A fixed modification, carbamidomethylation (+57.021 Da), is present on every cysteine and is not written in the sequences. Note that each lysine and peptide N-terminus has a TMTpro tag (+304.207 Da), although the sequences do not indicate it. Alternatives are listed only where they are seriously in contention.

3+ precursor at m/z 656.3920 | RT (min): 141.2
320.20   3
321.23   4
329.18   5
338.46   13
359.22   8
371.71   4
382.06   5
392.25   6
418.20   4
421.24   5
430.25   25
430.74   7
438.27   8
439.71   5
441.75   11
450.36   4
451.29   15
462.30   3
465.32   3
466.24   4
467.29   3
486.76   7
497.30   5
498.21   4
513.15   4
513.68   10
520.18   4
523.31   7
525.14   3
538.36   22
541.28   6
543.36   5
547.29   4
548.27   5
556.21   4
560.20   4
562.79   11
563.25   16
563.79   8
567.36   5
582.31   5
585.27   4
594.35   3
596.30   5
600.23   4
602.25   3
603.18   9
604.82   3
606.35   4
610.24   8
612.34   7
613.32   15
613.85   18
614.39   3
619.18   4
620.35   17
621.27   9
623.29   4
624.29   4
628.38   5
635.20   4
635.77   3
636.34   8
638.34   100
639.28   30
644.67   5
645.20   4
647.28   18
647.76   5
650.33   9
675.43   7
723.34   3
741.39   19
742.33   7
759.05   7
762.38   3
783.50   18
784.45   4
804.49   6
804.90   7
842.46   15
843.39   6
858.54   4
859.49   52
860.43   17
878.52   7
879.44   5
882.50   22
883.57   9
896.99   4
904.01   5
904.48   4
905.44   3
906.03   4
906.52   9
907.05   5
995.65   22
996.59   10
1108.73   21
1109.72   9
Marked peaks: 338.46: y3²⁺ | 430.25: y5²⁺ | 441.75: b5²⁺ | 451.29: y1 | 486.76: y6²⁺ | 538.36: y2 | 543.36: y7²⁺ | 636.34: b3 | 638.34: b9-H2O²⁺ or b9-NH3²⁺ | 647.28: b9²⁺ | 675.43: y3 | 762.38: y4 | 783.50: b4 | 784.45: b4 13C | 842.46: y5-NH3 | 843.39: y5-NH3 13C | 859.49: y5 | 860.43: y5 13C | 882.50: b5 | 883.57: b5 13C | 995.65: b6 | 996.59: b6 13C | 1108.73: b7 | 1109.72: b7 13C
Candidates, best first:
  LSMFVLLPSHSK (confidence 0.99)
PTMs: only the fixed ones
Formula: C79[13C]14H153N17[15N]4O22S
Theoretical neutral mass: 1966.1571 Da
Explained intensity: 48%
Backbone bonds with an ion: 9 of 11
Protein: Serpin B12 (SERPINB12, Q96P63)
Organism: Homo sapiens

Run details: Biological source: Homo sapiens. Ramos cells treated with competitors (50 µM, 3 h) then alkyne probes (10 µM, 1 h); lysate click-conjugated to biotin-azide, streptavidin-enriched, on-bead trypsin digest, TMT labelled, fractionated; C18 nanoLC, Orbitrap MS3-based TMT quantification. Conditions of this sample: strain: Ramos; material: cells; extract: streptavidin enrichment of probe-labelled proteins (protein-directed ABPP); method: TMT multiplex, MS3, Orbitrap; multiplexed conditions: DMSO or competitors FWG-1A, FWG-1B, FWG-2A, FWG-2B (50 µM, 3 h) followed by alkyne probes FWG-3A, FWG-3B, FWG-4A, FWG-4B (10 µM, 1 h); fraction: 03. Digestion of the proteins employed trypsin. Method used for fragmentation: CID. Fragment masses are of low resolution, good to about 0.5 m/z.